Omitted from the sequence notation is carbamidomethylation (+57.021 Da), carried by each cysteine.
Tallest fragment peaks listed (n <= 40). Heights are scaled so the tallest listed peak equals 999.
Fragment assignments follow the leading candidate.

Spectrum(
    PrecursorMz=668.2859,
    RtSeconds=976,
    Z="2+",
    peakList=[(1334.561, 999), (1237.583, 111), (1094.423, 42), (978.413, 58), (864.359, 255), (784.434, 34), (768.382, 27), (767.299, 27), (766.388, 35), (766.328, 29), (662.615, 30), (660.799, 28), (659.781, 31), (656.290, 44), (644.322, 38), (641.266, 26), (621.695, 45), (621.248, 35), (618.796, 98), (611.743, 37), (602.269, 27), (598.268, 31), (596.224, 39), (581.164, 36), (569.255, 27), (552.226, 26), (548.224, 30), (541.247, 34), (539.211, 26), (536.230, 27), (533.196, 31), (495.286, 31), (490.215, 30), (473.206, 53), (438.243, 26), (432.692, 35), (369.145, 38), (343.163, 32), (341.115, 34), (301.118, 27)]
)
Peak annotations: 536.230 is y4 | 767.299 is y7 +SSG | 864.359 is y8 +P | 432.692 is y8(2+) | 978.413 is y9 +N | 611.743 is y11(2+) +ED | 569.255 is b5 | 656.290 is b6 +S | 438.243 is y4-98 | 766.388 is y8-98 | 552.226 is b5-17 | 659.781 is precursor-17(2+)
Putative peptide: LEDNPSSGS[+79.9663]PPR (secure, 98%)
Mass error: +5.1 ppm
Explained intensity: 24%
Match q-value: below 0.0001
Protein: CTD small phosphatase-like protein 2 (CTDSPL2, Q05D32)
Location: 126-137
Taxon: Homo sapiens
Residues the ladder does not order: E2-D3, S7-G8, S9-R12

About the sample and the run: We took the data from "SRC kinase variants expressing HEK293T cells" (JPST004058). Sampled organism(s): Homo sapiens. Recorded for this sample: strain: HEK293T; material: cell lysate; extract: TiO2 phosphopeptide enrichment. Peptides were generated by digestion with trypsin.